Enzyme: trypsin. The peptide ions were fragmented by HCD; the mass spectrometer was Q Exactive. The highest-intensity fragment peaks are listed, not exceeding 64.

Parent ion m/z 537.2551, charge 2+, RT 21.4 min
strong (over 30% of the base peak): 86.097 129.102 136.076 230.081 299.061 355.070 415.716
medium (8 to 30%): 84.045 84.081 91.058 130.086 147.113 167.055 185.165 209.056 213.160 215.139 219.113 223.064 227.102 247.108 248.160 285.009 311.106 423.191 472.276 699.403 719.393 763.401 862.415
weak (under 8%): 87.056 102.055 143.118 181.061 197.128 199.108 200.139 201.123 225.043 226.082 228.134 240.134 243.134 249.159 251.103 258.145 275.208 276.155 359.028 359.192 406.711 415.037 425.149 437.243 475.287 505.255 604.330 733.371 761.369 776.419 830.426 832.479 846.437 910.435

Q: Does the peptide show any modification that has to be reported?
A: Yes, the peptide bears oxidation on M2 and oxidation on M6.

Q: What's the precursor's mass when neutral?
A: Mass (neutral) 1072.496 Da, computed as (m/z − 1.00728) × 2.

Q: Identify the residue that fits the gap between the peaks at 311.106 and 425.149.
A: Observed difference: 114.043. Matching residue: asparagine (N). Residue mass: 114.043.

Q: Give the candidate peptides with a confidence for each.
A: YM[+15.9949]NILM[+15.9949]EK (almost certain)

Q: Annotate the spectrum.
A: 147.11: y1+ +K, 276.16: y2+ +E, 423.19: y3+ +M[+15.9949], 763.40: y6+ +NIL, 910.44: y7+ +M[+15.9949], 311.11: b2+ +YM[+15.9949], 425.15: b3+ +N, 129.10: y1-H2O+, 130.09: y1-NH3+, 258.15: y2-H2O+, 359.19: y3-CH4SO+, 472.28: y4-CH4SO+, 699.40: y6-CH4SO+, 846.44: y7-CH4SO+, 247.11: b2-CH4SO+, 505.26: parent-CH4SO++, 84.05: imm E-H2O, 84.08: imm K-NH3, 86.10: imm L/I, 87.06: imm N, 102.06: imm E, 136.08: imm Y

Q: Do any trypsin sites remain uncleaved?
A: Zero.

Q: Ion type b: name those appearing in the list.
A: b2 and b3.

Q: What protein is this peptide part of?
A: Mutator family transposase (Cst_c03830, L7VP39, Thermoclostridium stercorarium), residues 308 to 315 (shared; other genes: 2).